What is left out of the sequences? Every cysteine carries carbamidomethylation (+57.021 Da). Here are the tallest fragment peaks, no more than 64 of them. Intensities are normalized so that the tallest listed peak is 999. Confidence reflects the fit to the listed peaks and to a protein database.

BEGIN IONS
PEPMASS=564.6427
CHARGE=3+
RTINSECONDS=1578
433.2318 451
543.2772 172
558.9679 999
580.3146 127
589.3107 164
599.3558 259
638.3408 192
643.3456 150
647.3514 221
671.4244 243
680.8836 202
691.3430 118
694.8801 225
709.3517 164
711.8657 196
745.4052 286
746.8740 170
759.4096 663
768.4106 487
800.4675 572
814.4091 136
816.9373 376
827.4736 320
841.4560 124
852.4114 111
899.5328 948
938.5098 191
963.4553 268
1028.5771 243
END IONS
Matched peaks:
y6++: 433.2318
precursor-NH3+++: 558.9679
y4: 580.3146
b5: 599.3558
b10++: 638.3408
y10++: 647.3514
y5-H2O: 691.3430
b11++: 694.8801
y5: 709.3517
y11++: 711.8657
b12++: 759.4096
y12++: 768.4106
b7: 827.4736
y7-NH3: 963.4553
Top hit: RIESLIDREYLER (confidence 99%)
PTMs: none; Formula: C73H122N22O24; Calculated mass: 1690.9002 Da; Precursor error: +3.6 ppm; Intensity explained: 53%; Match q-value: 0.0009; Precursor neutral mass: 1690.906 Da

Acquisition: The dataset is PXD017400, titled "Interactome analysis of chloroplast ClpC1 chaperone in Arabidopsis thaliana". The material is from Arabidopsis thaliana. Strep-Tactin XT affinity purification, SDS-PAGE, 6 gel slices per lane, in-gel trypsin digestion, nanoLC C18 100 min gradient, Q Exactive data-dependent MS/MS. Recorded for this sample: material: rosette leaf, StrepTactin affinity eluate. Digest: trypsin. Instrument | Q Exactive.